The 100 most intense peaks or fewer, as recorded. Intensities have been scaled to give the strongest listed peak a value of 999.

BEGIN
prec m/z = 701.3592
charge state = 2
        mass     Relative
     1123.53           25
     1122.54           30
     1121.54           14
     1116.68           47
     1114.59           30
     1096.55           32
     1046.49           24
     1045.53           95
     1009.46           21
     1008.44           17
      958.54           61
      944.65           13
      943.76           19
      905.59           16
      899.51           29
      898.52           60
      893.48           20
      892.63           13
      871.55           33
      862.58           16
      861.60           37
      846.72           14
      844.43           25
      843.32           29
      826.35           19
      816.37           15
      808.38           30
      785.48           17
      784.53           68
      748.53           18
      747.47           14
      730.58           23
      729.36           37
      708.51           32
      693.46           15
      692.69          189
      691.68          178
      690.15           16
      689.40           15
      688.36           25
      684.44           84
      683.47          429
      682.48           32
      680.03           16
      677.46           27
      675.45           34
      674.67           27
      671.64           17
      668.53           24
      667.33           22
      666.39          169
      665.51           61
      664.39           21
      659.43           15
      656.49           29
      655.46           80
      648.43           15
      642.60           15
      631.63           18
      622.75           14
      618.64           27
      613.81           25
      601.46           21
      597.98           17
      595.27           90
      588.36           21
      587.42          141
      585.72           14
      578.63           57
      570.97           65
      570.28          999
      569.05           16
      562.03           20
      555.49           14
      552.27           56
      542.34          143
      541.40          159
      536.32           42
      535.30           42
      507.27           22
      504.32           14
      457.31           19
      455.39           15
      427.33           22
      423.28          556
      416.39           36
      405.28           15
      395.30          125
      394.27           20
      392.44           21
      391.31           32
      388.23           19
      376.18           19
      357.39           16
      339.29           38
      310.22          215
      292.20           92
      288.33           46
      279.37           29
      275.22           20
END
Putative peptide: EVQFNENPGVIR
Confidence: 0.99
PTMs: none | Elemental formula: C61H96N18O20 | Backbone bonds with an ion: 8 of 11 | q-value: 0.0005
Matched peaks:
- y2, 288.33
- b3-H2O, 339.29
- y4-NH3, 427.33
- y5, 541.40
- y10++, 587.42
- b5-NH3, 601.46
- y6, 655.46
- y6 isotope, 656.49
- precursor-H2O++, 692.69
- b6-H2O, 729.36
- y7, 784.53
- y7 isotope, 785.48
- y8, 898.52
- y8 isotope, 899.51
- b8, 958.54
- y9, 1045.53
- y9 isotope, 1046.49
- b10-H2O, 1096.55
- b10, 1114.59

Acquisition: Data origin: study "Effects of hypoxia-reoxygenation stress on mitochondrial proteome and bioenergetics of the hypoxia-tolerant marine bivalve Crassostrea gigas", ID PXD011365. Sample: Magallana gigas. Experimental condition: material: gill mitochondria; extract: phosphoprotein-enriched mitochondrial proteins. Proteins were proteolysed with trypsin. Fragment tolerance: 0.5 m/z.